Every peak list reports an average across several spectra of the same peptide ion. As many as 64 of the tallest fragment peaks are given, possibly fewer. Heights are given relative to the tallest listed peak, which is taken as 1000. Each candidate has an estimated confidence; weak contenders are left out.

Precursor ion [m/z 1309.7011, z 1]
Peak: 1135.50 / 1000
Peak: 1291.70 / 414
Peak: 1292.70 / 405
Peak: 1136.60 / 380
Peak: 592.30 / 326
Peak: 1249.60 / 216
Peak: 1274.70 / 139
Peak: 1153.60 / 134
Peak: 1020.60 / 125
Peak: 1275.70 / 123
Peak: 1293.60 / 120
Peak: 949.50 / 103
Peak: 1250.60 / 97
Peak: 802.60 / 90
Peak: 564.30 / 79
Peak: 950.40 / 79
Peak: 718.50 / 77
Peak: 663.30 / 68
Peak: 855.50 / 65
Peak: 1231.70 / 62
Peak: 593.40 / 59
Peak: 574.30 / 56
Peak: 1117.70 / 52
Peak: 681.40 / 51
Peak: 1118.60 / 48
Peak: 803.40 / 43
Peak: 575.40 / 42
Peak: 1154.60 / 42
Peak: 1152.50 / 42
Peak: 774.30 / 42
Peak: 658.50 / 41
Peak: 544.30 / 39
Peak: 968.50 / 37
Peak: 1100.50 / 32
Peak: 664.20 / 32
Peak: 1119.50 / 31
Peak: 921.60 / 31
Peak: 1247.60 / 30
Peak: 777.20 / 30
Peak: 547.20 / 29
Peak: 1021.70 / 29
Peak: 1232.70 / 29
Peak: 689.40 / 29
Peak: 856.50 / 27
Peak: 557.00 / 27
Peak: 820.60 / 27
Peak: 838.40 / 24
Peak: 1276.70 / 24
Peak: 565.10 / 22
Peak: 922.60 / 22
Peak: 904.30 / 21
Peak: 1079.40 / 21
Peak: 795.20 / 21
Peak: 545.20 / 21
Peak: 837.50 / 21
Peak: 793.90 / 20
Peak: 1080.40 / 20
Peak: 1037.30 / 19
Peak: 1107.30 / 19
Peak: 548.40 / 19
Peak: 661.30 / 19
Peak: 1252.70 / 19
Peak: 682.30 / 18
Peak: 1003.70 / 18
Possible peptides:
  GVGQIHPIFADR, 0.99
Backbone bonds with an ion: 6 of 11
Species: Escherichia coli
Assigned peaks: 1135.50 b11, 1291.70 parent-H2O, 1136.60 b11 M+1, 592.30 b6, 1153.60 y10, 1020.60 b10, 949.50 b9, 802.60 b8, 950.40 b9 M+1, 593.40 b6 M+1, 803.40 b8 M+1, 1154.60 y10 M+1, 1021.70 b10 M+1

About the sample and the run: Organism(s): Escherichia coli. Frag. method: CID. The fragment scans are low resolution (about ±0.5 m/z).